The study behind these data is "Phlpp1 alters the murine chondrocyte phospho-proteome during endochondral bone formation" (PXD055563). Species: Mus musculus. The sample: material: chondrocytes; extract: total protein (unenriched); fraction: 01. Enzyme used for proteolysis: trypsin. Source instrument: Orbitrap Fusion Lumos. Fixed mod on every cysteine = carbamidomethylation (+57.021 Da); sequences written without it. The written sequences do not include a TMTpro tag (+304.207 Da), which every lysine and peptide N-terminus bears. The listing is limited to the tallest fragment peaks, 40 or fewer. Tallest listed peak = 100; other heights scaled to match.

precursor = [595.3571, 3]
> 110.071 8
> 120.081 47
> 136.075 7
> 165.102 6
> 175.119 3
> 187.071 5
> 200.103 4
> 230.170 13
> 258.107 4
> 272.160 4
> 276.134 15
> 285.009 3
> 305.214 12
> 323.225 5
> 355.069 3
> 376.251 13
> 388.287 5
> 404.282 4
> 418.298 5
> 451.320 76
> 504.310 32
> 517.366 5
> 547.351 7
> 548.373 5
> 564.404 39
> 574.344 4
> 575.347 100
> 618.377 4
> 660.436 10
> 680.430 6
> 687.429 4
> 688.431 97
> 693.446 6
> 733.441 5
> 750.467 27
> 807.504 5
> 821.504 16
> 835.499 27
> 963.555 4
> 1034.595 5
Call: AQALFQAGELK (almost certain, 99%)
Modifications: only the fixed ones | Monoisotopic mass: 1783.0489 Da | Precursor error: +0.3 ppm | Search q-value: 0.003 | From protein: Annexin A5 (Anxa5, P48036) | Species: Mus musculus | Observed mass: 1783.049 Da | Termini: one end was not made by the enzyme | Order taken from the database: none
Fragment assignments: Imm-F (120.081), int GE (187.071), int QA (200.103), int AGE (258.107), int FQ (276.134), whole tag (305.214), b1 (376.251), y1 (451.320), b2 (504.310), a3 (547.351), y2 (564.404), b3 (575.347), a4 (660.436), b4 (688.431), y3 (693.446), y4-NH3 (733.441), y4 (750.467), a5 (807.504), y5 (821.504), b5 (835.499), b6 (963.555), b7 (1034.595)